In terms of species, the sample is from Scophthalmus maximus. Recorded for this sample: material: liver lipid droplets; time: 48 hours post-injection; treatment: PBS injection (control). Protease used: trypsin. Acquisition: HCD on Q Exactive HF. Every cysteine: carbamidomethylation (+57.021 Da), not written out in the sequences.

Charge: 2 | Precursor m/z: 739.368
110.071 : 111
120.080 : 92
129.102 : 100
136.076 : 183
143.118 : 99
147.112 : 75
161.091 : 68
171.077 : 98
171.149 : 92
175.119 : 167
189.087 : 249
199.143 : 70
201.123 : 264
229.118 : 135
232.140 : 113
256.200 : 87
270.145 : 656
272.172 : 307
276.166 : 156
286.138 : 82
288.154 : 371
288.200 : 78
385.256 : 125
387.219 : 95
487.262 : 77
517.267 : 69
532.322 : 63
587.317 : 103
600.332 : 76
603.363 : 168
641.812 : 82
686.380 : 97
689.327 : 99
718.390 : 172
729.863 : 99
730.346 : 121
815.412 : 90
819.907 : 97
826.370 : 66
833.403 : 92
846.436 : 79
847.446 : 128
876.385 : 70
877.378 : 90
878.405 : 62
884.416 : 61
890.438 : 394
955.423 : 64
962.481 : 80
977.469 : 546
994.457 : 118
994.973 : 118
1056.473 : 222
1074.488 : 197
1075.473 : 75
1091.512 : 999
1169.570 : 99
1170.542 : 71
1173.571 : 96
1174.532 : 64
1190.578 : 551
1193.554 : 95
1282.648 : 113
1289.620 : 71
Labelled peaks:
- 175.119: y1
- 272.172: y2
- 385.256: y3
- 532.322: y4
- 603.363: y5
- 718.390: y6
- 890.438: y8
- 977.469: y9
- 1091.512: y10
- 1190.578: y11
- 189.087: b2
- 288.154: b3
- 387.219: b4
- 815.412: y7-H2O
- 1074.488: y10-NH3
- 171.077: b2-H2O
- 270.145: b3-H2O
- 1075.473: b11-H2O
- 161.091: a2
- 171.149: int(VV-CO)
- 199.143: int(VV)
- 120.080: F immonium
Putative peptide: TSVVNSGDDAFLPR [0.99]
Theoretical neutral mass: 1476.7209 Da
Matched intensity: 57%
Cleavages seen: 11 of 13
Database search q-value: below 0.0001
Precursor neutral mass: 1476.721 Da
Order not fixed by the main ion series: T1-S2, G7-D8